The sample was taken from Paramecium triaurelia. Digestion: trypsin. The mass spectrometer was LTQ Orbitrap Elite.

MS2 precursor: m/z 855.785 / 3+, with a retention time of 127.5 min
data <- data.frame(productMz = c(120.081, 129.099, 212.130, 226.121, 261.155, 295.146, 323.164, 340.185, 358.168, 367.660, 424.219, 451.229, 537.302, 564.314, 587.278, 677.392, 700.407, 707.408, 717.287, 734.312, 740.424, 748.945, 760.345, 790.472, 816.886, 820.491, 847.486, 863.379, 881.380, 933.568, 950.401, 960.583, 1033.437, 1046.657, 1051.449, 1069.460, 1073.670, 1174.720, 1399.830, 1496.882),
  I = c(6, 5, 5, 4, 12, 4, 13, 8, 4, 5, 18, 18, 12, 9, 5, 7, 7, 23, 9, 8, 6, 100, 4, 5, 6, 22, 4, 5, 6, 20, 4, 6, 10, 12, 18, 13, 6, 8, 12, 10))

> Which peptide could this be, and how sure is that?
QTQTQM[Oxidation]FSTPPQQLILGIIYNK
Probability: 99%

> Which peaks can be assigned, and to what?
* 261.155 = y2
* 424.219 = y3
* 537.302 = y4
* 707.408 = y6
* 820.491 = y7
* 933.568 = y8
* 1046.657 = y9
* 1174.720 = y10
* 1399.830 = y12
* 1496.882 = y13
* 748.945 = y13 2+
* 358.168 = b3
* 587.278 = b5
* 734.312 = b6
* 881.380 = b7
* 1069.460 = b9
* 740.424 = y13-NH3 2+
* 717.287 = b6-NH3
* 950.401 = b8-H2O
* 1051.449 = b9-H2O
* 451.229 = int PPQQ
* 564.314 = int PPQQL
* 677.392 = int PPQQLI
* 120.081 = immonium F

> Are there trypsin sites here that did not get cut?
Missed sites: 0.

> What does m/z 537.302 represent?
That peak, m/z 537.302, is y4: the last 4 residues (IYNK), charge 1+.